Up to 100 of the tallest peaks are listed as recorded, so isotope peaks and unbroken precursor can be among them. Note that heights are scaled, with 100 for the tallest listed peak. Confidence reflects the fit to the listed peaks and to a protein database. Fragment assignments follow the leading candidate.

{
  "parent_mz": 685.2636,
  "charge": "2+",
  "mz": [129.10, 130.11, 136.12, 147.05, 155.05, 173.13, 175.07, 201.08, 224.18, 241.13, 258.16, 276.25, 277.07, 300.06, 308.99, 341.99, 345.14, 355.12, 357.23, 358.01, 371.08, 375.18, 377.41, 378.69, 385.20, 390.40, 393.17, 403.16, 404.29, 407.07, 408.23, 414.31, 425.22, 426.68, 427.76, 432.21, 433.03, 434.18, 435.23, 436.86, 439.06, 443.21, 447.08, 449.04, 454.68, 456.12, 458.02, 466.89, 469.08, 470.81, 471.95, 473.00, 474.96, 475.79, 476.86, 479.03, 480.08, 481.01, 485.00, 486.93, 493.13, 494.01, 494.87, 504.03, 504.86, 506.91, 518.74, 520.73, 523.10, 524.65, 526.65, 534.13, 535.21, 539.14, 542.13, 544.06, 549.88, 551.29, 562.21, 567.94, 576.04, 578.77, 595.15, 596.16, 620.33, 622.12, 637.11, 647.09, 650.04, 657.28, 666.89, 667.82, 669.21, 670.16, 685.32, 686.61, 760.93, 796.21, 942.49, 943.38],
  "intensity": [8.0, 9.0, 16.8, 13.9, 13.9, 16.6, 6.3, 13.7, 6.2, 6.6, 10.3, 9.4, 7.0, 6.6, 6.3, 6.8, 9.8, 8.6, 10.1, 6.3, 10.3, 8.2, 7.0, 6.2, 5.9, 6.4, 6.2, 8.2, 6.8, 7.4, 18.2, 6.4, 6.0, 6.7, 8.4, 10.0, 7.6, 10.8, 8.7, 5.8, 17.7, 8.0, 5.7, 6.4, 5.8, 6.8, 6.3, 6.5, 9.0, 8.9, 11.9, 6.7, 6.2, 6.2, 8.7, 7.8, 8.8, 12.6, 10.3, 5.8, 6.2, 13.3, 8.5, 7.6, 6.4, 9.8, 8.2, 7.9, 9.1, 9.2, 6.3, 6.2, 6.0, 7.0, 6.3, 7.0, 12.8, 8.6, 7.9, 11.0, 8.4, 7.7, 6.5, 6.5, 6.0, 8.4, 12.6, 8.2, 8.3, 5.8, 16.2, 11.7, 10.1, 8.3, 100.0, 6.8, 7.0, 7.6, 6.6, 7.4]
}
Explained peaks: 147.05 y1, 276.25 y2, 439.06 y3, 669.21 y5, 201.08 b2, 456.12 b5-H3PO4, 173.13 a2, 136.12 imm(Y)
Best hit: EAEGS[Phospho]FTEYEK
Est. probability: 99%
Not ruled out: none
Molecular formula: C56H81N12O26P
Theoretical neutral mass: 1368.5123 Da
Precursor error: +0.3 ppm
Matched intensity: 11%
Bond coverage: 5 of 10
Protein: Nuclear autoantigenic sperm protein (Nasp, Q99MD9)
Neutral mass: 1368.513 Da
Residues the ladder does not order: E1-A2, E3-F6, T7-E8

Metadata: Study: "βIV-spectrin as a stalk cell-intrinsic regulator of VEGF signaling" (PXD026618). The sample under study is from Mus musculus. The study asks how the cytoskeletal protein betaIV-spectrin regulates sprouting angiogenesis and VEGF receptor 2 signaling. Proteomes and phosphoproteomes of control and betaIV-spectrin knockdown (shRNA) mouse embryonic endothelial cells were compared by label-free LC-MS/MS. Conditions of this sample: material: endothelial cells; extract: phosphopeptide enrichment, Fe-NTA. The experiment used Orbitrap Fusion Lumos as its mass spectrometer. Fragment masses are of low resolution, good to about 0.5 m/z.